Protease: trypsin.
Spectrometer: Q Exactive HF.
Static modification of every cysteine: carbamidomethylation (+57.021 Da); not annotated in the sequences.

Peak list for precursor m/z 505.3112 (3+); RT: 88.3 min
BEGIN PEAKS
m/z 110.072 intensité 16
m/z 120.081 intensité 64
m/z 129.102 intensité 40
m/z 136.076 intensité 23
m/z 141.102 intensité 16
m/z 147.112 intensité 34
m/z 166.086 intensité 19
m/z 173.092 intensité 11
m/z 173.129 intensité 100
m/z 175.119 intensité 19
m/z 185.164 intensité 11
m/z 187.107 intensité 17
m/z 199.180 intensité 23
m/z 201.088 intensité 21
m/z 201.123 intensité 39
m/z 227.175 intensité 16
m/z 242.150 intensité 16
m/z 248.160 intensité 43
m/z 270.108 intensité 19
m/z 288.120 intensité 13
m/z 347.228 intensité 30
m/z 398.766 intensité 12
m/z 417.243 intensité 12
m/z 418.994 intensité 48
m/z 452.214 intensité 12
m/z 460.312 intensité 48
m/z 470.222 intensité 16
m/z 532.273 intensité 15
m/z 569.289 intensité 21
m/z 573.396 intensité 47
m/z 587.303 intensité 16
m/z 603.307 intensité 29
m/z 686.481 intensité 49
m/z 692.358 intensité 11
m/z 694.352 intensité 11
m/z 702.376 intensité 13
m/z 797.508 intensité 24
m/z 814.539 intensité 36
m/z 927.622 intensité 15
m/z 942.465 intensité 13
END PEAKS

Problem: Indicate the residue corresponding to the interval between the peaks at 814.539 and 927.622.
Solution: The gap amounts to 113.083; the matching residue is leucine or isoleucine (L/I) at residue mass 113.084.

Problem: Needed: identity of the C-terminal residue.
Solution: K = lysine.

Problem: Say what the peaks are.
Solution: y1 = 147.112; y2 = 248.160; y3 = 347.228; y4 = 460.312; y5 = 573.396; y6 = 686.481; y7 = 814.539; y8 = 927.622; b2 = 201.123; b6 = 587.303; y1-H2O = 129.102; y7-NH3 = 797.508; y7-H2O 2+ = 398.766; b5-H2O = 470.222; b6-H2O = 569.289; a2 = 173.129; int. AE-CO = 173.092; int. SV = 187.107; int. LI-CO = 199.180; int. AE = 201.088; int. LI = 227.175; int. LQ = 242.150; int. AES-H2O = 270.108; int. AES = 288.120

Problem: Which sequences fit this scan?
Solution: TVAESVLQLILVTK (near certain)